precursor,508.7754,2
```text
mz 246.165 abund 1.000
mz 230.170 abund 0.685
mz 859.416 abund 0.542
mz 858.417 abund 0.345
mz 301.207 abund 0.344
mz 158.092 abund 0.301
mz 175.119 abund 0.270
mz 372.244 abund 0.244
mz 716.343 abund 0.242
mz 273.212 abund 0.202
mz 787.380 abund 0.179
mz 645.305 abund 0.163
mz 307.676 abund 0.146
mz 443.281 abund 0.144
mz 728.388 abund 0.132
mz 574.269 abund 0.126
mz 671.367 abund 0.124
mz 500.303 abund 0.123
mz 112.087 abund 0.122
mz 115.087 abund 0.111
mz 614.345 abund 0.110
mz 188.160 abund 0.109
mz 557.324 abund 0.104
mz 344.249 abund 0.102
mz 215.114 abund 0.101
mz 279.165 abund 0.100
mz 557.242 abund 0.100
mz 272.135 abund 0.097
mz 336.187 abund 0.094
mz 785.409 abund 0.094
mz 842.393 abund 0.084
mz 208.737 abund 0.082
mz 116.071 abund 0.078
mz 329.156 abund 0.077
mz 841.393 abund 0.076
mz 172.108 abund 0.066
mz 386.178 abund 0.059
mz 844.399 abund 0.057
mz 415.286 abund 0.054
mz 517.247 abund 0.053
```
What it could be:
1. (+229.16)-AAAGGGGGGGR - 99%
Modifications: a TMT 6/10/11-plex tag on the N-terminus
Chemical formula: C37[13C]4H70N15[15N]O14
Calculated mass: 1015.5362 Da
Backbone bonds with an ion: 10 of 10
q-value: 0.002
Source protein: Heterogeneous nuclear ribonucleoprotein L (HNRNPL, P14866)
Position in protein: 36-46
Observed mass: 1015.536 Da
Termini: one end was not made by the enzyme
Stretches of unproven order: none
Assignments:
ion	m/z
Imm-R-NH3	112.087
y1-NH3+	158.092
y1+	175.119
y2-NH3+	215.114
intact tag	230.170
y3-NH3+	272.135
a1+	273.212
b1+	301.207
y4-NH3+	329.156
a2+	344.249
b2+	372.244
y5-NH3+	386.178
a3+	415.286
b3+	443.281
b4+	500.303
y7+	517.247
y8-NH3+	557.242
b5+	557.324
y8+	574.269
b6+	614.345
y9+	645.305
b7+	671.367
y10+	716.343
b8+	728.388
b9+	785.409

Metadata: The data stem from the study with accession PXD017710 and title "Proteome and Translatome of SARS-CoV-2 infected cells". The sample under study is from Homo sapiens. Sample details: run type: fraction series; material: cells; fraction: 2. Proteolytic enzyme: trypsin. Instrument and fragmentation method: Q Exactive HF, HCD.